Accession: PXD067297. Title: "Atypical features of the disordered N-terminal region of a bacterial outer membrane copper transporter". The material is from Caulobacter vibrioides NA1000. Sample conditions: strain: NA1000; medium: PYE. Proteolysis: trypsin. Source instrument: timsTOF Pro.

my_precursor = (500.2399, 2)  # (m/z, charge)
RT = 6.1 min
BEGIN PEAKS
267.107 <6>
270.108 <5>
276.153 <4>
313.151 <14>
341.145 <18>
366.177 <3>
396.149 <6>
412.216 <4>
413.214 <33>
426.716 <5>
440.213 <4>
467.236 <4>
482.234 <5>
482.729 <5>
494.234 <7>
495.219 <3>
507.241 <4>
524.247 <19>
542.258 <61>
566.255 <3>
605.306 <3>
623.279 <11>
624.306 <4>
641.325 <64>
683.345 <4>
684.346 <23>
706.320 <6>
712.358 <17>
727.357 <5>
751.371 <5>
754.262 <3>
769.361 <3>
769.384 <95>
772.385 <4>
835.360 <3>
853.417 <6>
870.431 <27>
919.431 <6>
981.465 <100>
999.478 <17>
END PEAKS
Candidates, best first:
1. ETGAVEHEK [high]
Molecular formula: C41H66N12O17
Monoisotopic mass: 998.4669 Da
Mass error: -1.6 ppm
Explained intensity: 65%
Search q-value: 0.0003
Species: Caulobacter vibrioides
Fragment annotation:
267.107,internal EH
270.108,b3-18
276.153,y2
341.145,b4-18
366.177,internal VEH
396.149,internal EHE
413.214,y3
426.716,y8-18^2
440.213,b5-18
495.219,internal VEHE
524.247,y4-18
542.258,y4
641.325,y5
706.320,b7-18
712.358,y6
751.371,y7-18
769.384,y7
835.360,b8-18
870.431,y8
999.478,prec